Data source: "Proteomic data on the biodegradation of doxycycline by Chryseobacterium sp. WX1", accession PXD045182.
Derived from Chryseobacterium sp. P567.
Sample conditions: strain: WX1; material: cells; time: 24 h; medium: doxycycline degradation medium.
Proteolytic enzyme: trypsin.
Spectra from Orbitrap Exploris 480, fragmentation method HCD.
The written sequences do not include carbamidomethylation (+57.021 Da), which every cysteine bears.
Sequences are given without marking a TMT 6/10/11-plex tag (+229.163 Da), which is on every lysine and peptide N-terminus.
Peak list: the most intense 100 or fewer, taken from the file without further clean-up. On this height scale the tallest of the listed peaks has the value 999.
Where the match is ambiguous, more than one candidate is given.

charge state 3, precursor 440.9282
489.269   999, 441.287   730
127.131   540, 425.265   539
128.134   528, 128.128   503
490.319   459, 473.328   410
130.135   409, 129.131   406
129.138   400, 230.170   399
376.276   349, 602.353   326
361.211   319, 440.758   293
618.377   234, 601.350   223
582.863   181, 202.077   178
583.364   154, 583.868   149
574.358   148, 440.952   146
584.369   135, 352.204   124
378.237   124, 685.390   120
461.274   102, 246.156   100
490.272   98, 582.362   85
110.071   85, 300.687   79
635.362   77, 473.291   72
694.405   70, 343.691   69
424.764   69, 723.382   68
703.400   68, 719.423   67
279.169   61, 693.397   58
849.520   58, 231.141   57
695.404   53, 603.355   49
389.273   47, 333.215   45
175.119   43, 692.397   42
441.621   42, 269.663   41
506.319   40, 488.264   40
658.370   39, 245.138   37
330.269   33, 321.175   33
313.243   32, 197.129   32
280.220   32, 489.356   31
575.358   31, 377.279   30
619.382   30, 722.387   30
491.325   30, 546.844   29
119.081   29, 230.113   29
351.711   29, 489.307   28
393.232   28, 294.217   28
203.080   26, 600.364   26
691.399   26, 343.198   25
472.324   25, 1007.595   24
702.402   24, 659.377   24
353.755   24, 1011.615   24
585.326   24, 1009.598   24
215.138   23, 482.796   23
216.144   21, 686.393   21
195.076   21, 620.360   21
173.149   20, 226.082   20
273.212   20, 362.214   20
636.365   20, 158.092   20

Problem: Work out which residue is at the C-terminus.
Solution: K, that is, lysine.

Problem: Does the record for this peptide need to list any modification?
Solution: No, none.

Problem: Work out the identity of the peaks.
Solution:
376.276  y1
490.319  y2
618.377  y3
719.423  y4
361.211  b1
489.269  b2
602.353  b3
703.400  b4
473.291  y2-17
600.364  y3-18
601.350  y3-17
702.402  y4-17
585.326  b3-17
685.390  b4-18
333.215  a1
461.274  a2
574.358  a3
197.129  int IT-18
215.138  int IT
230.113  int TQ
343.198  int QIT
230.170  tag ion
127.131  reporter ion
128.128  reporter ion
128.134  reporter ion
129.131  reporter ion
129.138  reporter ion
130.135  reporter ion
362.214  b1 M+1
377.279  y1 M+1
490.272  b2 M+1
491.325  y2 M+1
575.358  a3 M+1
603.355  b3 M+1
619.382  y3 M+1
686.393  b4-18 M+1

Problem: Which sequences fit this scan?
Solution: MQITQNK
ID confidence: 99%

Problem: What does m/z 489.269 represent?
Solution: m/z 489.269 = b2; the first 2 residues (MQ), charge 1+.

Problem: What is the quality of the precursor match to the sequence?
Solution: Against the calculated m/z of 440.9285, the error is -0.7 ppm.